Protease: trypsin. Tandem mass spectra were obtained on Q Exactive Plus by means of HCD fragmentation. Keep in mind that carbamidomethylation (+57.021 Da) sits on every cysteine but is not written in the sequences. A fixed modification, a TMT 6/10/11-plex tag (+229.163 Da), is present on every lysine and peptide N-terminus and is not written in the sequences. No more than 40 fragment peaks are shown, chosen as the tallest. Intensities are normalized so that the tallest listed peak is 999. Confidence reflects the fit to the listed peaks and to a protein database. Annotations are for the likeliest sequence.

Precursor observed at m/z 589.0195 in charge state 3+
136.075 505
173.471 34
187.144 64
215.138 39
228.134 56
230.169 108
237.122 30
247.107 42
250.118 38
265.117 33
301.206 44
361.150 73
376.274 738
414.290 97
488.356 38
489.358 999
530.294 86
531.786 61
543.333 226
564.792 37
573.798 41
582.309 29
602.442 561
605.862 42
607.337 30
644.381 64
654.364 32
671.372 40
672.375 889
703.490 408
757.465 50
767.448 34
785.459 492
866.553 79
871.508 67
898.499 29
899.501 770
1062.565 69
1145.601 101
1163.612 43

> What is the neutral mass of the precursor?
First m/z − 1.00728, then × 3: 1764.037 Da.

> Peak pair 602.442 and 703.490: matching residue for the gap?
It works out to 101.048, which fits threonine (T) (residue mass 101.048).

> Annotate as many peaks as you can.
376.27 → y1 +K
489.36 → y2 +I
602.44 → y3 +L
703.49 → y4 +T
866.55 → y5 +Y
301.21 → b1 +A
414.29 → b2 +L
543.33 → b3 +E
672.38 → b4 +E
785.46 → b5 +L
899.50 → b6 +N
1062.57 → b7 +Y
1163.61 → b8 +T
654.36 → b4-H2O
767.45 → b5-H2O
1145.60 → b8-H2O
644.38 → a4
757.47 → a5
871.51 → a6
187.14 → TL-CO internal
215.14 → TL internal
228.13 → LN internal
237.12 → YT-CO internal
247.11 → YT-H2O internal
265.12 → YT internal
136.08 → immonium Y
230.17 → whole tag

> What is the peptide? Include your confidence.
ALEELNYTLIK, near certain, 99%

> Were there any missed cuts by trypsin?
No.

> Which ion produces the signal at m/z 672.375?
m/z 672.375: b4, the first 4 residues (ALEE), charge 1+.

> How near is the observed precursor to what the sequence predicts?
m/z calculated: 589.0219. Resulting error: -4.1 ppm.

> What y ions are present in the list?
y1, y2, y3, y4 and y5.